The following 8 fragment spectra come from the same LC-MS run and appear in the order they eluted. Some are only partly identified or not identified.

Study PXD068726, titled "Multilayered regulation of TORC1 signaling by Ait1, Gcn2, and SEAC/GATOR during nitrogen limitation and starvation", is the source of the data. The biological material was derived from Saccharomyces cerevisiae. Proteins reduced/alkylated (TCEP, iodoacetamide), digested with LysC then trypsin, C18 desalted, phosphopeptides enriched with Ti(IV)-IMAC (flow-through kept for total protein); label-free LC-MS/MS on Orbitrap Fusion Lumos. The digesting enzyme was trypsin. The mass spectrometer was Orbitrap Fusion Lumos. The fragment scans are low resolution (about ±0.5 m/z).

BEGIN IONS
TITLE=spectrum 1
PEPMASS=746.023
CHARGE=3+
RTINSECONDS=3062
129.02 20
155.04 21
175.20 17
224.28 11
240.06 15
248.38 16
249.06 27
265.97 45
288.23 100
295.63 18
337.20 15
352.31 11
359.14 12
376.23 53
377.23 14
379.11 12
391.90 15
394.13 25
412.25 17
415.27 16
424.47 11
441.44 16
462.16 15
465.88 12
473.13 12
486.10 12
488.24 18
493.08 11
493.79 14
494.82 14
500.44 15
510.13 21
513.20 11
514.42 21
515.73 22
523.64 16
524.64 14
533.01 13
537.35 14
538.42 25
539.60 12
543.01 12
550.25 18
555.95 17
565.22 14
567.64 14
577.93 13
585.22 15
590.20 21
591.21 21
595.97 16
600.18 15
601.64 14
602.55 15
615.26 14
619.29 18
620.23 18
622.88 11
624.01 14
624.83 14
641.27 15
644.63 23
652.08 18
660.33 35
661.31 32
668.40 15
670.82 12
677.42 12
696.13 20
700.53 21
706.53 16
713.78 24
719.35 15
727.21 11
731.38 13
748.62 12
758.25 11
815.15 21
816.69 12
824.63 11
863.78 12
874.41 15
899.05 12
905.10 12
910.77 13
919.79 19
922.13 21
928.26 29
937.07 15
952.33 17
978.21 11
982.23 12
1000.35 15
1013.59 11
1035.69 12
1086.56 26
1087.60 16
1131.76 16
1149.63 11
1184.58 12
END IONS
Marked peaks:
b2-NH3: 249.06
b2: 265.97
y2: 288.23
b5²⁺: 295.63
b3-H2O: 376.23
b3-H2O M+1: 377.23
b3: 394.13
b4-H2O: 473.13
b5: 590.20
y5: 591.21
y6-H3PO4: 660.33
y6: 758.25
y17²⁺: 922.13
y8: 1000.35
Peptide candidates: {"HQQPVASSTVNSNKS(+79.97)STDIR": "70%", "HQQPVASSTVNSNKSST(+79.97)DIR": "20%", "HQQPVASSTVNSNKSS(+79.97)TDIR": "10%"}
Positional isomers that this scan does not fully resolve.

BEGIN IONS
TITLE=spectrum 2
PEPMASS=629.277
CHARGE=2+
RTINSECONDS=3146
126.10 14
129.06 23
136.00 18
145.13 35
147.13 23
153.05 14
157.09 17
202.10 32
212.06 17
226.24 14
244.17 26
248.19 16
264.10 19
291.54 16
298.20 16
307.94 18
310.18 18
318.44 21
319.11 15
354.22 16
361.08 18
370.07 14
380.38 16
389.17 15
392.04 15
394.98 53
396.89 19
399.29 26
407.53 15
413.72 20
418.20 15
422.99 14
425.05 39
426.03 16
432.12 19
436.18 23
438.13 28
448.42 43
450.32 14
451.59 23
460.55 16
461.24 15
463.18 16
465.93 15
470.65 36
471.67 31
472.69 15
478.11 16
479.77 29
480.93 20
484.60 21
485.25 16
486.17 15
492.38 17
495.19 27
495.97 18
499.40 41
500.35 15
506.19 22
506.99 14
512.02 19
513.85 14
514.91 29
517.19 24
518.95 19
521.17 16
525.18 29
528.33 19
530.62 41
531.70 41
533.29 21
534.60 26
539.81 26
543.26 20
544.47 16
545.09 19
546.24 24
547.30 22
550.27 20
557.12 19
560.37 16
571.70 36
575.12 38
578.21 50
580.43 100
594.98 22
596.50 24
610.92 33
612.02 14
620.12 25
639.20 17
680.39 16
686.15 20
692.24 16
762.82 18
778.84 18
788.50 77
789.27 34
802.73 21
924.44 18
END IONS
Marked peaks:
b2: 145.13
y1: 147.13
b3: 202.10
y2: 248.19
y7²⁺: 394.98
y4: 463.18
y5: 578.21
parent-H3PO4²⁺: 580.43
b7: 680.39
y7: 788.50
Peptide candidates: {"SGGST(+79.97)PLDSQTK": "90%", "SGGS(+79.97)TPLDSQTK": "10%"}
Positional isomers that this scan does not fully resolve.

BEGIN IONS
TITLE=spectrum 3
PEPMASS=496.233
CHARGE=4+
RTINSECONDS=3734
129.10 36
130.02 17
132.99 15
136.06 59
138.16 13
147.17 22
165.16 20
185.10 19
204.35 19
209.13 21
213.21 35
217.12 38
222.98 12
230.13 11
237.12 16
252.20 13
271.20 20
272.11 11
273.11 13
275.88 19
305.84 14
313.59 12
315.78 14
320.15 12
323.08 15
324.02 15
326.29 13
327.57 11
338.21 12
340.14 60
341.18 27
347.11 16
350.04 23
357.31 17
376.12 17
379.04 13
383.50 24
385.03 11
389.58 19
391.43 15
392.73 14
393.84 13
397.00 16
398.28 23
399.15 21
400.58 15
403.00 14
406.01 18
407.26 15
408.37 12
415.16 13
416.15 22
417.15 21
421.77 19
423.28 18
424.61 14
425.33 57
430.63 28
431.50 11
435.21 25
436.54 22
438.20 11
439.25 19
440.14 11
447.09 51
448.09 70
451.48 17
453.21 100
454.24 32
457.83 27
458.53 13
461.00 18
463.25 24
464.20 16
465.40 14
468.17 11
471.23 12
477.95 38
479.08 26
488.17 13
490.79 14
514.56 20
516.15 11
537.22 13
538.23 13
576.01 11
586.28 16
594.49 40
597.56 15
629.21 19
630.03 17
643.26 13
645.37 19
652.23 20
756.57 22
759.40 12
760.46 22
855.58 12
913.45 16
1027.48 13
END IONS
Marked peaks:
a1 or y1-H2O: 129.10
b2²⁺: 136.06
y1: 147.17
b2: 271.20
b3-H3PO4: 340.14
y3: 376.12
b3: 438.20
b4-H3PO4: 453.21
b4-H3PO4 M+1: 454.24
y12³⁺ or b7²⁺: 477.95
y9²⁺: 514.56
y10²⁺: 594.49
y8 or y15²⁺: 913.45
y9: 1027.48
Peptide candidates: {"RNS(+79.97)IPFC(+57.02)NDGIHDTKK": "70%", "RNSIPFC(+57.02)NDGIHDT(+79.97)KK": "25%"}
Positional isomers that this scan does not fully resolve.

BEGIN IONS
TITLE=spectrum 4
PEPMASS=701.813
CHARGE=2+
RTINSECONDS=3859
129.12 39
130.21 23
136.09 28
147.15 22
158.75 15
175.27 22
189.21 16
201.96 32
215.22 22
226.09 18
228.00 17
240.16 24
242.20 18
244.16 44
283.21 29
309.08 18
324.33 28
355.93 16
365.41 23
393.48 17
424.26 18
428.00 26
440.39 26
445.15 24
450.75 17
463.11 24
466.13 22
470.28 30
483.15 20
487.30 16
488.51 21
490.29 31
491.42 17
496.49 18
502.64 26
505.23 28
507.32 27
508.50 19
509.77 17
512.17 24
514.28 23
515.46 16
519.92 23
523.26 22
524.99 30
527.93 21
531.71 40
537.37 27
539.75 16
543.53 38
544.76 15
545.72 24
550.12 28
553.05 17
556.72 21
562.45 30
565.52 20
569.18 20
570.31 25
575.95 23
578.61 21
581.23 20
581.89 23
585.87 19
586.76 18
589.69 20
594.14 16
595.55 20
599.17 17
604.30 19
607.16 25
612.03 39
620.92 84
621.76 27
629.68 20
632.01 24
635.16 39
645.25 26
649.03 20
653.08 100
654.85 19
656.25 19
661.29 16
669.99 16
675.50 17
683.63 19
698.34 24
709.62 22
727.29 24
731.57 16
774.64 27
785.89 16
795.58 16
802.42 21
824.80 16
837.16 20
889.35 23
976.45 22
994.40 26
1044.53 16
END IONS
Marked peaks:
y1-H2O: 129.12
y1: 147.15
b2: 189.21
y2: 244.16
b5 or y5-NH3: 514.28
parent-H3PO4²⁺: 653.08
b8-H3PO4: 661.29
y7: 731.57
y8: 802.42
y9: 889.35
Peptide candidates: {"TSSAS(+79.97)SASLEGTPK": "45%", "TSS(+79.97)ASSASLEGTPK": "35%", "T(+79.97)SSASSASLEGTPK": "10%", "TS(+79.97)SASSASLEGTPK": "10%"}
Positional isomers that this scan does not fully resolve.

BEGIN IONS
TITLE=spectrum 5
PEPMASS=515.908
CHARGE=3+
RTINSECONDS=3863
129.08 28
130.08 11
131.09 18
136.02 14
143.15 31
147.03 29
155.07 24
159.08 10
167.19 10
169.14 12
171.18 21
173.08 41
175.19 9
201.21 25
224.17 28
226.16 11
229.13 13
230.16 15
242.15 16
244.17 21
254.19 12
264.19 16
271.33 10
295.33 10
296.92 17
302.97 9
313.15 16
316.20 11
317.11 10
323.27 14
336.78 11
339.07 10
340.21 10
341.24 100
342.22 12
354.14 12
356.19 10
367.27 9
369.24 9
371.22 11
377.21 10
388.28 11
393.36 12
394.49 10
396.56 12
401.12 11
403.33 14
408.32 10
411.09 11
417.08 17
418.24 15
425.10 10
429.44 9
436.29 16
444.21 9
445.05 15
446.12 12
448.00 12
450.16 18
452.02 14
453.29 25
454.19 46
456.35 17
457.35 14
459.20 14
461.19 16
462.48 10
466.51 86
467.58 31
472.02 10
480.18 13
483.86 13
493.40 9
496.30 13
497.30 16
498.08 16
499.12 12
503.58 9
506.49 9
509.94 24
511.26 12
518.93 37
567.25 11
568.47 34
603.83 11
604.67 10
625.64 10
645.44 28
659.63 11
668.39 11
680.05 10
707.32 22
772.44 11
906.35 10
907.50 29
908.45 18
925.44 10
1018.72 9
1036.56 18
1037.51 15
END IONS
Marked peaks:
y1-H2O: 129.08
a2: 131.09
y1: 147.03
b2: 159.08
y2-H2O: 226.16
b3-H3PO4: 242.15
y2: 244.17
b4-H3PO4: 313.15
y3: 341.24
b8-H3PO4²⁺: 371.22
b4: 411.09
y8²⁺: 454.19
y9²⁺: 518.93
y10²⁺: 568.47
y6: 707.32
y8: 907.50
y8 M+1: 908.45
y9: 1036.56
y9 M+1: 1037.51
Peptide candidates: {"AST(+79.97)AVESLDNHPPK": "80%", "AS(+79.97)TAVESLDNHPPK": "15%"}
Positional isomers that this scan does not fully resolve.

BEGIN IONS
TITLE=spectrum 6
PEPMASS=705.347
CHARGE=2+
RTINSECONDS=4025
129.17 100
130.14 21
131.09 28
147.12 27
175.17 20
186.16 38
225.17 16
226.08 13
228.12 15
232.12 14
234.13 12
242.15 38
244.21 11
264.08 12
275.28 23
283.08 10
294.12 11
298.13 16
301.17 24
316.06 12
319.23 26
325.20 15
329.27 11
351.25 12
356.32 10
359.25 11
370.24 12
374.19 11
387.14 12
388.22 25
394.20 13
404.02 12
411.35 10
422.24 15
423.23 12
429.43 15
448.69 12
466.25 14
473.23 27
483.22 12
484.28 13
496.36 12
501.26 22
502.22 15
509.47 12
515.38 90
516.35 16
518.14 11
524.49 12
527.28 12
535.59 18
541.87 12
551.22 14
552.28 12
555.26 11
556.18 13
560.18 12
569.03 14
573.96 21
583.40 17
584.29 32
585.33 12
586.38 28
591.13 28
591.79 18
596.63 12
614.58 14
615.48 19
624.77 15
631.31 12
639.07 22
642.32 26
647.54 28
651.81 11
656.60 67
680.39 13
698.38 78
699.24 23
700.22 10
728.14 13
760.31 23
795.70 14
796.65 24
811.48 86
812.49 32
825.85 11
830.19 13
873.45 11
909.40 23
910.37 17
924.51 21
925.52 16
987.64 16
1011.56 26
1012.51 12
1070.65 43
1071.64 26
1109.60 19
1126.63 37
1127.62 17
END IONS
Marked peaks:
y1: 175.17
b2: 186.16
y2: 232.12
b3-H2O: 283.08
b3: 301.17
y3: 319.23
b4-H2O: 370.24
b4: 388.22
b5-H2O: 483.22
b5-NH3: 484.28
b5: 501.26
y5: 515.38
y5 M+1: 516.35
y6-H3PO4: 584.29
y6-H3PO4 M+1: 585.33
parent-H3PO4²⁺: 656.60
y7-H3PO4: 698.38
y7-H3PO4 M+1: 699.24
y8-H3PO4: 811.48
y8-H3PO4 M+1: 812.49
y8: 909.40
y8 M+1: 910.37
y9-H3PO4: 924.51
y10-H3PO4: 1011.56
y10-H3PO4 M+1: 1012.51
y10: 1109.60
y11-H3PO4: 1126.63
y11-H3PO4 M+1: 1127.62
Peptide candidates: {"GKDSIINS(+79.97)PVSGR": "99%"}

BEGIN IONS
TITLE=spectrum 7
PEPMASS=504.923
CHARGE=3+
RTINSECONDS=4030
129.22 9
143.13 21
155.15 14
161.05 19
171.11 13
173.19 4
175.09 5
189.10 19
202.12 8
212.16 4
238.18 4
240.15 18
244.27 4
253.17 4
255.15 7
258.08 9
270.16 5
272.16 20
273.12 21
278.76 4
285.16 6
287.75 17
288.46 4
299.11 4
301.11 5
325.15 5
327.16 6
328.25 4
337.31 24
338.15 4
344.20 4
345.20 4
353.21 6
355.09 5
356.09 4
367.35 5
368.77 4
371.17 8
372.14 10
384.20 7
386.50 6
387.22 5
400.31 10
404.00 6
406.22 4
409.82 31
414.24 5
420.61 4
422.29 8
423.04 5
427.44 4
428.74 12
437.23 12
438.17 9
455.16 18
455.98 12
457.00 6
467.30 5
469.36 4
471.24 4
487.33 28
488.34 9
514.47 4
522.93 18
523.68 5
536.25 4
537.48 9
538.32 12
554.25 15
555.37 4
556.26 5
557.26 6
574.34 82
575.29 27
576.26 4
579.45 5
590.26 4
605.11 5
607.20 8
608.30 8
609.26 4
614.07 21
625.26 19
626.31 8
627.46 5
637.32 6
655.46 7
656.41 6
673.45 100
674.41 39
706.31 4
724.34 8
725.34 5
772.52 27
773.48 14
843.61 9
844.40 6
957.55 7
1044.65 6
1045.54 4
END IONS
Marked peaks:
a2: 161.05
b2-H2O: 171.11
y1: 175.09
b2: 189.10
y2-NH3: 255.15
b3-H3PO4: 258.08
y2: 272.16
y5²⁺: 287.75
y6²⁺: 337.31
y3: 400.31
y12-H3PO4³⁺: 409.82
y8²⁺: 422.29
y4: 487.33
y4 M+1: 488.34
y10²⁺: 522.93
b5: 556.26
y5: 574.34
y5 M+1: 575.29
y11²⁺: 579.45
y12-H3PO4²⁺: 614.07
y6: 673.45
y6 M+1: 674.41
y7: 772.52
y7 M+1: 773.48
y8: 843.61
y9: 957.55
y10: 1044.65
y10 M+1: 1045.54
Peptide candidates: {"STS(+79.97)ISNAVVSSKPR": "75%", "S(+79.97)TSISNAVVSSKPR": "15%", "ST(+79.97)SISNAVVSSKPR": "5%"}
Positional isomers that this scan does not fully resolve.

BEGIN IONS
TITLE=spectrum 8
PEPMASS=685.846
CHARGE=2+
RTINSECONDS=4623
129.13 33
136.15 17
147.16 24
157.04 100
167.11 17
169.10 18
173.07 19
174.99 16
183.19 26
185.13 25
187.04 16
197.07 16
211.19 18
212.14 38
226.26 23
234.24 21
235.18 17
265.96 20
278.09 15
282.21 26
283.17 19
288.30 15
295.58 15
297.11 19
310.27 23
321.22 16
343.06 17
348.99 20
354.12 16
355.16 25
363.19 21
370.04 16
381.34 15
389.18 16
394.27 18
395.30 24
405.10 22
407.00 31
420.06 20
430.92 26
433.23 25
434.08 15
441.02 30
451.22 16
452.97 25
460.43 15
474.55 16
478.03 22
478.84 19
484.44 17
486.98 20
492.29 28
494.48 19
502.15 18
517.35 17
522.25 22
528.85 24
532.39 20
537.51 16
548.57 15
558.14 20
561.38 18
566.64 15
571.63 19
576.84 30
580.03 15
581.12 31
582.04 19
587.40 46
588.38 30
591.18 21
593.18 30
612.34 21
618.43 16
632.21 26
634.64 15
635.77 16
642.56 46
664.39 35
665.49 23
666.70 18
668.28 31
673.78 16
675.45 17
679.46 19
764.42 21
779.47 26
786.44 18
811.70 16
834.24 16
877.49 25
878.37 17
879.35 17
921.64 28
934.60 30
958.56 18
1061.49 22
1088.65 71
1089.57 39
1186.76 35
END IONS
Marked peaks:
y1-H2O: 129.13
y1: 147.16
a2: 157.04
b2-H2O: 167.11
b2: 185.13
b3: 282.21
y3-H2O: 363.19
y3: 381.34
b4: 395.30
b5: 494.48
y11²⁺: 642.56
y6: 764.42
y7-H3PO4: 779.47
y7: 877.49
y7 M+1: 878.37
y10-H3PO4: 1088.65
y9: 1089.57
y10: 1186.76
Peptide candidates: {"SPPLVISES(+79.97)PHK": "95%"}